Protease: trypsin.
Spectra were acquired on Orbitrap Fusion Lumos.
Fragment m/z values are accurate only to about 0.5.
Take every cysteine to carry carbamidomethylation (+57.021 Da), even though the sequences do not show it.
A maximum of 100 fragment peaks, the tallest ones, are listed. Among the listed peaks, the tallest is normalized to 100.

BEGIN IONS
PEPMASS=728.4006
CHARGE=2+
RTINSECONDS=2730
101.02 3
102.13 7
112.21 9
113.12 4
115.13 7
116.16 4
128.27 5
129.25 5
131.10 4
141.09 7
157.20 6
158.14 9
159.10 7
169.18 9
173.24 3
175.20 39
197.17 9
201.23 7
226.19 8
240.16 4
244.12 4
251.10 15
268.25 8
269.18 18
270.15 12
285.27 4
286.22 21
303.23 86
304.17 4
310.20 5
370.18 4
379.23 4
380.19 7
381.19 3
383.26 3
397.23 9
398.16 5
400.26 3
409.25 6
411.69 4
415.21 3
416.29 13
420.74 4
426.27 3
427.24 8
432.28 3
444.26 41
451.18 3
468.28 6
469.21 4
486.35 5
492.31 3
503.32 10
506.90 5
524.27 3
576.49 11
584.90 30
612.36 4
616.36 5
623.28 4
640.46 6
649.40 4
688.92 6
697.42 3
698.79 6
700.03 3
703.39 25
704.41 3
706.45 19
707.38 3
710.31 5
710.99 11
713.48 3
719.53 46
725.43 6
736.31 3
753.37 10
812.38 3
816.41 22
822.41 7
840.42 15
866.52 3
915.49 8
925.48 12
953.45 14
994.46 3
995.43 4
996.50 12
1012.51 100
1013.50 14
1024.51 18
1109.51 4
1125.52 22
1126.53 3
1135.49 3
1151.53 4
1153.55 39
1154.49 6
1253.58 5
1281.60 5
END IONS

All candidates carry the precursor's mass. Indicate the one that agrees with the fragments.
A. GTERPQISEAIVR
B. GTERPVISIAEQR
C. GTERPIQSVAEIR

Candidate B. b and y ions with a match: 10 for A, 23 for B and 10 for C.

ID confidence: almost certain, 99%
Peak labels: 131.10 = a2, 141.09 = b2-H2O, 158.14 = y1-NH3, 175.20 = y1, 303.23 = y2, 415.21 = y3-NH3, 416.29 = a4, 426.27 = b4-H2O, 427.24 = b4-NH3, 432.28 = y3, 444.26 = b4, 503.32 = y4, 524.27 = b5-NH3, 584.90 = y10²⁺, 612.36 = a6, 616.36 = y5, 623.28 = b6-NH3, 703.39 = y6, 704.41 = y6 13C, 719.53 = parent-H2O²⁺, 725.43 = a7, 736.31 = b7-NH3, 753.37 = b7, 812.38 = a8, 816.41 = y7, 822.41 = b8-H2O, 840.42 = b8, 915.49 = y8, 925.48 = a9, 953.45 = b9, 994.46 = y9-H2O, 996.50 = a10, 1012.51 = y9, 1013.50 = y9 13C, 1024.51 = b10, 1135.49 = b11-H2O, 1153.55 = b11, 1154.49 = b11 13C, 1281.60 = b12